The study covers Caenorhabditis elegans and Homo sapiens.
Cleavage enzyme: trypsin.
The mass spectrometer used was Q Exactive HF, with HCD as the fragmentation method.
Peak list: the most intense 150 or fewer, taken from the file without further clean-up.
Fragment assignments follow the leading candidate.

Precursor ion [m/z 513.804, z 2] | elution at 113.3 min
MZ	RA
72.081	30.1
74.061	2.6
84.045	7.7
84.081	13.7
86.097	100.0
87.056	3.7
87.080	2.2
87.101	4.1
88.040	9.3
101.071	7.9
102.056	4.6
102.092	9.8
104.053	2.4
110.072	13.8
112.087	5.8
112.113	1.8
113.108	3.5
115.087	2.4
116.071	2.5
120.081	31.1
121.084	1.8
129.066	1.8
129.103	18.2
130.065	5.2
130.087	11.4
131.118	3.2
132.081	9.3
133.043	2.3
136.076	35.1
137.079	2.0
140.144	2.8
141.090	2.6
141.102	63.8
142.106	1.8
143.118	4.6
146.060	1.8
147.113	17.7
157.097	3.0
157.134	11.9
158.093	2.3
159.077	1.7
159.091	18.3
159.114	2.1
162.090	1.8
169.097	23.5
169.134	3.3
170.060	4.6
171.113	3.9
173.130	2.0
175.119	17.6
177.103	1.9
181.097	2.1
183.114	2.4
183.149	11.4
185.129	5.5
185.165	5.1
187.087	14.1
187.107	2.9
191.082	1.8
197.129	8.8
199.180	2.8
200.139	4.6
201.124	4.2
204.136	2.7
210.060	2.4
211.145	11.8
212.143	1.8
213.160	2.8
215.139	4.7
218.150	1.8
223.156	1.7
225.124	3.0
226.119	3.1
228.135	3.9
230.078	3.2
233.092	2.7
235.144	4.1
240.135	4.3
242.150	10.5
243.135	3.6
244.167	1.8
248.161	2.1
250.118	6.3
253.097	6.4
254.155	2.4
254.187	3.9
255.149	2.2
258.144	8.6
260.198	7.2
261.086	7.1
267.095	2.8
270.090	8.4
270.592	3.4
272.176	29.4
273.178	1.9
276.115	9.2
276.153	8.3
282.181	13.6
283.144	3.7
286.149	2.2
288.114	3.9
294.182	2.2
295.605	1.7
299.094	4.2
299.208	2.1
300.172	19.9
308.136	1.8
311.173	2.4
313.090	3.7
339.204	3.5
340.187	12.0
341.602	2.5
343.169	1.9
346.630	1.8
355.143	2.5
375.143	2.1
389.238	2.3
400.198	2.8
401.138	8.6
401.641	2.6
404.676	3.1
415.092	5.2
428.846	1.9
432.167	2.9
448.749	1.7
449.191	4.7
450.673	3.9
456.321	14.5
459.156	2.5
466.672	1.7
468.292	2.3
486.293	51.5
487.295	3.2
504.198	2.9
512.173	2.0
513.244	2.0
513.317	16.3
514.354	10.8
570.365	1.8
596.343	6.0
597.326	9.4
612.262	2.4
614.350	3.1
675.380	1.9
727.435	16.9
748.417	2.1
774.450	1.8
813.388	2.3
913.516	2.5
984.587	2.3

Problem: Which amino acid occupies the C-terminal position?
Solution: Lysine (K).

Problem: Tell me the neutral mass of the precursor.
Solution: M = (m/z − 1.00728) × 2 = 1025.593 Da.

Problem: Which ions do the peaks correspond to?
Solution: imm E-H2O at 84.045, imm K-NH3 at 84.081, imm L/I at 86.097, imm L/I isotope at 87.101, imm Q at 101.071, imm E at 102.056, y1-H2O at 129.103, y1-NH3 at 130.087, y1 at 147.113, imm W at 159.091, y2-H2O at 258.144, a2 at 272.176, a2 isotope at 273.178, y2 at 276.153, b2 at 300.172, LQP internal at 339.204, PLE internal at 340.187, y3 at 389.238, y7-NH3++ at 448.749, y4 at 486.293, y4 isotope at 487.295, y5-H2O at 596.343, y5-NH3 at 597.326, y5 at 614.350, y6 at 727.435, y7 at 913.516

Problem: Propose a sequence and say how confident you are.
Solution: LWLQPLEK 99%

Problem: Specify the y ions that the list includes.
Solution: y1, y2, y3, y4, y5, y6 and y7.

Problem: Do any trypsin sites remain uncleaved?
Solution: The peptide contains none.

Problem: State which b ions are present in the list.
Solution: b2.

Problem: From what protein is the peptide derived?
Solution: Breast cancer type 2 susceptibility protein homolog (CELE_K01H12.4, Q21105, Caenorhabditis elegans), residues 244 to 251.